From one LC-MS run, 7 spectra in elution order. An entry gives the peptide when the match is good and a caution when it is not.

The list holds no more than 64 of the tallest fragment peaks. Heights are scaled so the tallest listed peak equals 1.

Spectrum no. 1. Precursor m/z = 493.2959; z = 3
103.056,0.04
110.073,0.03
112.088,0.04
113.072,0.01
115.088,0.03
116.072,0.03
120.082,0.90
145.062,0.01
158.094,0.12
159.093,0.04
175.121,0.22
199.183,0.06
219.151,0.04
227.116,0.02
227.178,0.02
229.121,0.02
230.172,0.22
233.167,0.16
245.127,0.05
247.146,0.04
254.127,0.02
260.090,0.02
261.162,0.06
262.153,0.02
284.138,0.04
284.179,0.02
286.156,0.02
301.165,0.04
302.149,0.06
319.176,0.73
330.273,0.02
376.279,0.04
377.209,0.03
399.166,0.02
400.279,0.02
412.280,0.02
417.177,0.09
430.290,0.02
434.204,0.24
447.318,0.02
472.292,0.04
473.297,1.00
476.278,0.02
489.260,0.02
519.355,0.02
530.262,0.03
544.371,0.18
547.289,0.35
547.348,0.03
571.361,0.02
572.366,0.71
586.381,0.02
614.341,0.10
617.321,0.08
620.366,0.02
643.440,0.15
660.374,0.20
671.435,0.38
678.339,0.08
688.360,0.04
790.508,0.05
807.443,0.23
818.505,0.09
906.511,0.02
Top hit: K(tmt)DVVFLIDGSR (0.65); else (tmt)-KDVVFLIDGSR (0.35)
Measured neutral mass: 1476.866 Da
Labelled peaks, taking the likeliest candidate:
b_2: 473.297
Imm-F: 120.082
y_3: 319.176
b_3: 572.366
b_4: 671.435
y_5: 547.289
y_4: 434.204
y_7: 807.443
intact tag: 230.172
y_1: 175.121
y_6: 660.374
a_3: 544.371
internal FL-CO: 233.167
a_4: 643.440
y_1-NH3: 158.094
b_5: 818.505
y_4-NH3: 417.177
internal FL: 261.162
internal LI-CO: 199.183
y_3-NH3: 302.149
a_5: 790.508
y_2-NH3: 245.127
internal VF-CO: 219.151
Imm-R-NH3: 112.088
y_3-H2O: 301.165
internal VF: 247.146
y_5-NH3: 530.262
internal ID: 229.121
a_1: 330.273
internal DGS: 260.090
y_8: 906.511
internal LI: 227.178
y_2: 262.153
internal GS: 145.062

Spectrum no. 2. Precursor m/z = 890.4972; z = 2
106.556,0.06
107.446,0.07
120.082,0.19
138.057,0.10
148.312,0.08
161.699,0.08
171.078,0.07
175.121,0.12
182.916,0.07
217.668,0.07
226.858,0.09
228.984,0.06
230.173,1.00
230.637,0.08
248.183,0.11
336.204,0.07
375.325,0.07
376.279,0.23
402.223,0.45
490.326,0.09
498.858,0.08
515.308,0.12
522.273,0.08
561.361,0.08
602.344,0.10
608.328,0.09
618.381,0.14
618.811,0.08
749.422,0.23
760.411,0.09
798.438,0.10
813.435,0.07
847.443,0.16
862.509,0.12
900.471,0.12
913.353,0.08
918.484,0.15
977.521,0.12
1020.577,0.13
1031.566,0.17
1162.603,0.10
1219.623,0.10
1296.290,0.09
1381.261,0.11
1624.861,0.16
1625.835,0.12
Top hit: (tmt)-GDLSSASAIMGNAK(tmt) (0.99)
Formula: C69[13C]8H132N18[15N]2O25S
Cleavages seen: 10 of 13
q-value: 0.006
Measured neutral mass: 1778.980 Da
Order not shown by the fragments: G1-D2, S5-A6, N12-A13
Labelled peaks:
intact tag: 230.173
b_2: 402.223
y_5: 749.422
y_1: 376.279
b_9: 1031.566
b_7: 847.443
b_8: 918.484
y_4: 618.381
y_8: 1020.577
y_6: 862.509
b_3: 515.308
b_8-H2O: 900.471
b_4: 602.344
b_10: 1162.603
b_11: 1219.623
b_6: 760.411
y_3: 561.361

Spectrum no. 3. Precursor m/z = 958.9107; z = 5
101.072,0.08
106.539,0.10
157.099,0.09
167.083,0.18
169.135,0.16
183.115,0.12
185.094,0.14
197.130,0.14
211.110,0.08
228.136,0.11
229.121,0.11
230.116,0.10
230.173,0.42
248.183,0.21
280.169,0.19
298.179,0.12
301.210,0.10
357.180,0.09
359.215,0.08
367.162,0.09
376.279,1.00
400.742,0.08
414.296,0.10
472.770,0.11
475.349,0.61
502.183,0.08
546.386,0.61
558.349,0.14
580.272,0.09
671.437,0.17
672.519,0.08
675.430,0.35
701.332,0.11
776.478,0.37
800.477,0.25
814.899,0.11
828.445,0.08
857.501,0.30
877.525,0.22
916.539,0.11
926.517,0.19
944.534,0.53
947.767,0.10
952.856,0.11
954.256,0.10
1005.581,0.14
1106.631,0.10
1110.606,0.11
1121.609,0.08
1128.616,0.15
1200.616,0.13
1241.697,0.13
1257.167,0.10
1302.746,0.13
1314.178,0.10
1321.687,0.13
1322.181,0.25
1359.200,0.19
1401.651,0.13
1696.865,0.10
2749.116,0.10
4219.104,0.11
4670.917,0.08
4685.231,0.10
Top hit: (tmt)-ALGSLEGSPSLPDQDK(tmt)ADC(cam)IEVQVQSSDTPVTQTTEAVK(tmt) with an M+2 precursor (0.95)
Formula: C195[13C]12H342N49[15N]3O74S
Cleavages seen: 22 of 38
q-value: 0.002
Measured neutral mass: 4789.517 Da (M+2 peak)
Order not shown by the fragments: G3-S4, P9-S10, P12-D15, K16-C19, V22-T29, P30-V31
Labelled peaks:
y_1: 376.279
y_3: 546.386
y_2: 475.349
b_8: 944.534
intact tag: 230.173
y_5: 776.478
y_4: 675.430
b_7: 857.501
b_21^2+ M+1: 1322.181
b_6: 800.477
y_6: 877.525
internal PSL-H2O: 280.169
y_23-H2O^2+: 1359.200
b_8-H2O: 926.517
internal SP-H2O: 167.083
b_5: 671.437
internal PV-CO: 169.135
b_10: 1128.616
y_7: 1005.581
internal PV: 197.130
internal SP: 185.094
b_4: 558.349
b_21^2+: 1321.687
b_11: 1241.697
b_19^2+: 1200.616
y_10: 1302.746
internal PSL: 298.179
a_8: 916.539
internal EV: 229.121
internal VQ: 228.136
b_10-H2O: 1110.606
b_15: 1696.865
internal TQ: 230.116
y_8: 1106.631
b_2: 414.296
b_1: 301.210
b_20^2+: 1257.167
internal SP-CO: 157.099
internal EVQ: 357.180
Imm-Q: 101.072
internal EV-H2O: 211.110

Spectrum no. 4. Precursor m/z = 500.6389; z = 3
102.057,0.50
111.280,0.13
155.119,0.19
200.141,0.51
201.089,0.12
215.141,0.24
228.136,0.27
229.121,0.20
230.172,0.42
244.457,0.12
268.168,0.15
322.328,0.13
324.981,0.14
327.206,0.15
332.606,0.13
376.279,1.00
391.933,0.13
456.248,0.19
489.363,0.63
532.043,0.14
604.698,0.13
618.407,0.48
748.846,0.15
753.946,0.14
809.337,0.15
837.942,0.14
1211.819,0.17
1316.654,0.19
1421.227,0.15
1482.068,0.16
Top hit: NLVELAELELK(tmt) (0.99)
Formula: C65[13C]4H119N14[15N]O21
Cleavages seen: 6 of 10
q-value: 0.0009
Measured neutral mass: 1498.895 Da
Order not shown by the fragments: N1-L2, L5-L8
Labelled peaks:
y_1: 376.279
y_2: 489.363
a_2: 200.141
Imm-E: 102.057
y_3: 618.407
intact tag: 230.172
b_2: 228.136
internal VE: 229.121
b_4: 456.248
b_3: 327.206
internal AE: 201.089

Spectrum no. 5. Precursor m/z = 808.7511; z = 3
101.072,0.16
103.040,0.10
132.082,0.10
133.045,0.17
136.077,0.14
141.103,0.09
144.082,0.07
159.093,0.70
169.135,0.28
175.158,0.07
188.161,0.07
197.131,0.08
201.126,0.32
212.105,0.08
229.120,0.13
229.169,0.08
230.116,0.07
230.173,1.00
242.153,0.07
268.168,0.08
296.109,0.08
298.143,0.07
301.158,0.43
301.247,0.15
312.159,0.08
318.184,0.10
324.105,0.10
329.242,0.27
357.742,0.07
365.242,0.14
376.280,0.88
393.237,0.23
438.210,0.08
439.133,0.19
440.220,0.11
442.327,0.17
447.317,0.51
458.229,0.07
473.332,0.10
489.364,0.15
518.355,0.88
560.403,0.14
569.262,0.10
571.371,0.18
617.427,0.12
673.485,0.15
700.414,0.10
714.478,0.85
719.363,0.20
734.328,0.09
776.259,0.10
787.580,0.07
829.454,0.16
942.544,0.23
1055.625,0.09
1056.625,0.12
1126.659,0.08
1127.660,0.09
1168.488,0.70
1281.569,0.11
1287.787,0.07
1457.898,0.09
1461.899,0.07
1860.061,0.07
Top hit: DLQTEASLDSVLC(cam)YDPVAAK(tmt) (0.90)
Formula: C102[13C]4H171N24[15N]O37S
Cleavages seen: 7 of 19
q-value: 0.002
Measured neutral mass: 2423.231 Da
Order not shown by the fragments: D1-L2, Q3-T4, E5-D15
Labelled peaks:
intact tag: 230.173
y_1: 376.280
y_3: 518.355
y_5: 714.478
y_2: 447.317
a_2: 201.126
internal C(cam)YD: 439.133
Imm-C(cam): 133.045
Imm-Q: 101.072
Imm-Y: 136.077
b_2: 229.120
y_4: 617.427
b_4-H2O: 440.220
b_5-H2O: 569.262
internal PVA: 268.168
internal DPV: 312.159
internal VAA: 242.153
y_5^2+: 357.742
b_4: 458.229

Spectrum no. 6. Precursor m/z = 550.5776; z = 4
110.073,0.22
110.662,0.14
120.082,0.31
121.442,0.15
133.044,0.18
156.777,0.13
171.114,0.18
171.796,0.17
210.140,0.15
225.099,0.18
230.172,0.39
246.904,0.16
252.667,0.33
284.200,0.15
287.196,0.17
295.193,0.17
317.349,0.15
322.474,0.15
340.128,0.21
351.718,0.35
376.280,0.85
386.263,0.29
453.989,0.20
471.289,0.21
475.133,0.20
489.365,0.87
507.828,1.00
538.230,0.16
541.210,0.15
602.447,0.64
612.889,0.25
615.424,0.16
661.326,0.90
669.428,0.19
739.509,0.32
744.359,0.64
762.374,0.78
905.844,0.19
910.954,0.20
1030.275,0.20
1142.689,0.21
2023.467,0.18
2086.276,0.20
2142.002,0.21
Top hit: (tmt)-GVC(cam)DTVLGLLDSHLIK(tmt) with an M+1 precursor (0.99)
Formula: C92[13C]8H170N22[15N]2O28S
Cleavages seen: 11 of 15
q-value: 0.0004
Measured neutral mass: 2198.281 Da (M+1 peak)
Order not shown by the fragments: C3-D4, G8-L10, D11-S12
Labelled peaks:
b_4: 661.326
y_2: 489.365
y_1: 376.280
b_5: 762.374
y_3: 602.447
b_5-H2O: 744.359
intact tag: 230.172
y_4: 739.509
b_2: 386.263
y_9^2+: 612.889
Imm-H: 110.073
internal DSH: 340.128
y_6^2+: 471.289
y_10^2+: 669.428
internal LG: 171.114
internal SH: 225.099
Imm-C(cam): 133.044
b_1: 287.196
internal LGL: 284.200

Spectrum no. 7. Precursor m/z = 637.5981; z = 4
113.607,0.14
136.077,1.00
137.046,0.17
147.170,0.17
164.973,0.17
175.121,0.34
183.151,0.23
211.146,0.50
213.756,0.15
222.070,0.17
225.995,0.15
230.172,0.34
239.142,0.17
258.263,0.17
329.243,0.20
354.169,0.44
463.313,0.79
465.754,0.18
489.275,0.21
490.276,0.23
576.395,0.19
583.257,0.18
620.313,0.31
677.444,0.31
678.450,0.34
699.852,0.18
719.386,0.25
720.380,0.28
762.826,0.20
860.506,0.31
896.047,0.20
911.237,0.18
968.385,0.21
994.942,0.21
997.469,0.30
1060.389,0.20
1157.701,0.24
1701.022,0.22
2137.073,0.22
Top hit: (tmt)-VC(cam)MVYDLYPTLTPLAVAYAR with an M+2 precursor (0.90)
Formula: C115[13C]4H186N25[15N]O31S2
Cleavages seen: 7 of 19
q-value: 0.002
Measured neutral mass: 2546.363 Da (M+2 peak)
Order not shown by the fragments: Y5-D6, L7-T12, P13-A19
Labelled peaks:
Imm-Y: 136.077
intact tag: 230.172
y_1: 175.121
b_3: 620.313
y_8: 860.506
b_6: 997.469
b_4: 719.386
b_2: 489.275
b_1: 329.243

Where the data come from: Recorded for this sample: organism: Mus musculus; material: skin; treatment: vehicle (propylene glycol, ethanol, water); time: 1 week; fraction: 4. enzyme=trypsin. Acquisition: HCD on Q Exactive.